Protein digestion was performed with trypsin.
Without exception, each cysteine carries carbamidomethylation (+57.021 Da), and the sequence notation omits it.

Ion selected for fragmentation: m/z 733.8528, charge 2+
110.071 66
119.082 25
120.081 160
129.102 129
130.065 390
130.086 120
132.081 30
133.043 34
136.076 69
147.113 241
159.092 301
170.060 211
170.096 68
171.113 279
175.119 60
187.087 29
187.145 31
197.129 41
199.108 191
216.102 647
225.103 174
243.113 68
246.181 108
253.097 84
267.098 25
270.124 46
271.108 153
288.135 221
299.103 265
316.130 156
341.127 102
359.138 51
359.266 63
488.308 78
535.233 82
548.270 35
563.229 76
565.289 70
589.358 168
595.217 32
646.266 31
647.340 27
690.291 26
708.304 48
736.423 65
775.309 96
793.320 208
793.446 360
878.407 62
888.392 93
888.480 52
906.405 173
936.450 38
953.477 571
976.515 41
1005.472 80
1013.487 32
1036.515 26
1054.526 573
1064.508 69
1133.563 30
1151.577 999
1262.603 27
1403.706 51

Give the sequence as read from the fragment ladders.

The precursor at m/z 733.8528, charge 2+, has a neutral mass of 1465.691 Da.

From the C-terminus, the y series, with water plus one proton (19.018) as its origin:
y1 147.113: +128.095 = K
y2 246.181: +99.068 = V
y3 359.266: +113.085 = L/I
y4 488.308: +129.042 = E
y5 589.358: +101.050 = T
y6 736.423: +147.065 = F
y7 793.446: +57.023 = G
y8 953.477: +160.031 = C(+57.02)
y9 1054.526: +101.049 = T
y10 1151.577: +97.051 = P
End of the y ladder to MH+: 315.12 = possibly E + W (order not shown)

Reading, N- to C-terminus: <315.12>PTCGFTELVK (unresolved stretches are given as masses). L = Leu or Ile.

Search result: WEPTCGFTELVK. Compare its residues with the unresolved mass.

- WE: calculated 315.122, observed 315.12
Calculated mass 1465.691 Da; observed 1465.691 Da.

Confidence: confident, 99%
Marked peaks: 120.081 immonium F, 129.102 y1-H2O, 130.086 y1-NH3, 133.043 immonium C(cam), 147.113 y1, 159.092 immonium W, 171.113 PT-CO internal, 199.108 PT internal, 246.181 y2, 288.135 a2, 316.130 b2, 341.127 PTC-H2O internal, 359.138 PTC internal, 359.266 y3, 488.308 y4, 563.229 PTCGF internal, 589.358 y5, 736.423 y6, 793.446 y7, 936.450 y8-NH3, 953.477 y8, 1036.515 y9-H2O, 1054.526 y9, 1133.563 y10-H2O, 1151.577 y10, 1262.603 y11-H2O